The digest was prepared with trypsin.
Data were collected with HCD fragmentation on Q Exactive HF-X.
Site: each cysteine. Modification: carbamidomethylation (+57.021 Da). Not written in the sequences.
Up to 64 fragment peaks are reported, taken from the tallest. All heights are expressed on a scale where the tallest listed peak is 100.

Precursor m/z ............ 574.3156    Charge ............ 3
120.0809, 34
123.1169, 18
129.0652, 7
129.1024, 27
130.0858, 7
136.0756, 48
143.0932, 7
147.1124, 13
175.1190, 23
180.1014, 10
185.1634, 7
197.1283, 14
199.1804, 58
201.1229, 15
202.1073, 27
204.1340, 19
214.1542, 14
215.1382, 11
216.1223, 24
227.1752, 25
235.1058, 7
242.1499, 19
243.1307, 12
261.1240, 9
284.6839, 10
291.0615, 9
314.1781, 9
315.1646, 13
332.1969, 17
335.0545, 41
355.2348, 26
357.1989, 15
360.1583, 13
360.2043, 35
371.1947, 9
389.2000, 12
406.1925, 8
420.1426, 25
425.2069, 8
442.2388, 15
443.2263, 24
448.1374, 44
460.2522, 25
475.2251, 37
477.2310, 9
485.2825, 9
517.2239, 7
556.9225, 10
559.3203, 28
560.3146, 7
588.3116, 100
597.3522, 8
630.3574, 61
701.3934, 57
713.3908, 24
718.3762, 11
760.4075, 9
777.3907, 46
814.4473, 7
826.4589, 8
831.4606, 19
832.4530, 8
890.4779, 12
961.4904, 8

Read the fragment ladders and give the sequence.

The neutral mass of the precursor (m/z 574.3156, 3+) is 1719.925 Da.

y ions: C-terminus first, starting mass water plus a proton (19.018):
y1 147.1124: +128.0946 = K
y2 204.1340: +57.0216 = G
y3 332.1969: +128.0629 = Q
y4 460.2522: +128.0553 = Q
y5 559.3203: +99.0681 = V
y6 630.3574: +71.0371 = A
y7 777.3907: +147.0333 = M(+15.99)
y8 890.4779: +113.0872 = L/I
Interval from the last y ion to the full peptide (MH+): 830.45 = unidentified residues

Here is the b series, read from the N-terminus and starting from a proton (1.007):
b2 227.1752: +226.1679 = perhaps L/I + L/I
b3 355.2348: +128.0596 = Q
b(n) 831.4606: +476.2258 = unidentified residues

These steps get as far as [226.1679]Q[476.2258]LM[Oxidation]AVQQGK, leaving the gaps open. Each L may be isoleucine.

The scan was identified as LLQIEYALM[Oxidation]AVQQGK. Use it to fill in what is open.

The gap of 226.1679 is LL, calculated 226.168.
The gap of 476.2258 is IEYA, calculated 476.227.
The whole peptide comes to 1719.923 Da, against 1719.925 measured.

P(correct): 99%
Fragment ions: [(129.1024, "y1-H2O"), (130.0858, "y1-NH3"), (136.0756, "Imm-Y"), (147.1124, "y1"), (199.1804, "a2"), (204.1340, "y2"), (227.1752, "b2"), (315.1646, "y3-NH3"), (332.1969, "y3"), (355.2348, "b3"), (357.1989, "y7-CH4SO 2+"), (371.1947, "internal QIE"), (389.2000, "y7 2+"), (442.2388, "y4-H2O"), (443.2263, "y4-NH3"), (460.2522, "y4"), (477.2310, "internal IEYA"), (559.3203, "y5"), (630.3574, "y6"), (713.3908, "y7-CH4SO"), (777.3907, "y7"), (831.4606, "b7"), (890.4779, "y8")]